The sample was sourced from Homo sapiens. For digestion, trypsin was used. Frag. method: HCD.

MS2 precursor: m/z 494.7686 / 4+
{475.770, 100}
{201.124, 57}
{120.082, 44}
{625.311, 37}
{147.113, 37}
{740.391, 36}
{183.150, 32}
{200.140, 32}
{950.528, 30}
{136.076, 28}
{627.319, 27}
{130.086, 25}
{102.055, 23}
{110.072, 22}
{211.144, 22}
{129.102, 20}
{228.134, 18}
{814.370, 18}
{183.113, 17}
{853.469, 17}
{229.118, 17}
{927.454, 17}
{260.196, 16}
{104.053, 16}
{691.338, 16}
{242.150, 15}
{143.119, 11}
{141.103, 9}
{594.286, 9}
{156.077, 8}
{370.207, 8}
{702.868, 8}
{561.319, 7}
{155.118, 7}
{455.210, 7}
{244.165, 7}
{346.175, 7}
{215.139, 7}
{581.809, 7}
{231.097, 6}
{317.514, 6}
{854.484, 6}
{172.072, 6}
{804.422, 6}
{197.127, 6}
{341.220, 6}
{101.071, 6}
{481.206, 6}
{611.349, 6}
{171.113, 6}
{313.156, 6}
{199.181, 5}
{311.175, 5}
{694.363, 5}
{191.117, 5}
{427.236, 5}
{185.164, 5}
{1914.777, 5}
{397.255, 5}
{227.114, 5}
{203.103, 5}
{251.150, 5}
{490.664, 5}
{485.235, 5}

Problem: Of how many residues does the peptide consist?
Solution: Residues: 19.

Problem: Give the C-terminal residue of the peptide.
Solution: Lysine, K.

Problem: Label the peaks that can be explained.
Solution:
* 147.113 = y1+
* 260.196 = y2+
* 397.255 = y3+
* 611.349 = y5+
* 740.391 = y6+
* 853.469 = y7+
* 427.236 = y7++
* 950.528 = y8+
* 475.770 = y8++
* 317.514 = y8+++
* 242.150 = b3+
* 370.207 = b4+
* 485.235 = b5+
* 814.370 = b9+
* 927.454 = b10+
* 129.102 = y1-H2O+
* 130.086 = y1-NH3+
* 101.071 = a2+
* 455.210 = int. PLED
* 481.206 = int. EDVH
* 691.338 = int. PLEDVH
* 102.055 = imm(E)
* 110.072 = imm(H)

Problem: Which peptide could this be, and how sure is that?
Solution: AGLQDASGNLVPLEDVHIK 99%

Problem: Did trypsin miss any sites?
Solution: No, none.

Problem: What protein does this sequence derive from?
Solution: Protein mono-ADP-ribosyltransferase PARP4 (PARP4, Q9UKK3), residues 611 to 629.